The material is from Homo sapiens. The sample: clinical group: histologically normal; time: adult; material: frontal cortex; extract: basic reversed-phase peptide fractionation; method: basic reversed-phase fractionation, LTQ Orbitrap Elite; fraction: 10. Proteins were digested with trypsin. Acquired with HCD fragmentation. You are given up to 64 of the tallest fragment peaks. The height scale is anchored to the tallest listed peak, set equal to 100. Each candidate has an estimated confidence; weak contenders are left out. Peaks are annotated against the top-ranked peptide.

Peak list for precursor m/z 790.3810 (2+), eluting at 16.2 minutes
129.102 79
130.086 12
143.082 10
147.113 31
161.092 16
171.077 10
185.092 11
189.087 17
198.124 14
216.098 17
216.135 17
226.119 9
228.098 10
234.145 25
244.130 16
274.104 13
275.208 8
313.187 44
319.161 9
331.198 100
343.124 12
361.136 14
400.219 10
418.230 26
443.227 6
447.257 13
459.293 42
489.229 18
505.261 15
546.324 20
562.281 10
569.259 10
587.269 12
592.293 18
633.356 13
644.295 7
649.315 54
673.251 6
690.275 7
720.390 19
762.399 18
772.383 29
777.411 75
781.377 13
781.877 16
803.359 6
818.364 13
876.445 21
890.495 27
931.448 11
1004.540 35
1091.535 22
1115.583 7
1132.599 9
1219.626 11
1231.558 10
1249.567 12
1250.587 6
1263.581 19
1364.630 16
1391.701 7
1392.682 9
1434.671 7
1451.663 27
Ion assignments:
* 129.102 = y1-18
* 130.086 = y1-17
* 147.113 = y1
* 161.092 = internal-ST-28
* 171.077 = internal-ST-18
* 185.092 = internal-SP
* 189.087 = internal-ST
* 198.124 = b2-18
* 216.098 = internal-SQ
* 216.135 = b2
* 234.145 = y2
* 274.104 = internal-TGD
* 313.187 = y3-18
* 331.198 = y3
* 361.136 = internal-STGD
* 400.219 = y4-18
* 418.230 = y4
* 443.227 = internal-SQNL
* 489.229 = b5
* 505.261 = y5
* 592.293 = y6
* 649.315 = y7
* 762.399 = y8
* 781.377 = precursor-18^2+
* 781.877 = precursor-18^2+ isotope
* 818.364 = b8
* 876.445 = y9
* 931.448 = b9
* 1091.535 = y11
* 1231.558 = b13-18
* 1249.567 = b13
* 1263.581 = y13
* 1364.630 = y14
* 1451.663 = y15
Peptide: KSTGDSQNLGSSSPSK, probability 98%
Modified residues: none
Chemical formula: C62H106N20O28
Calculated mass: 1578.7485 Da
Taxon: Homo sapiens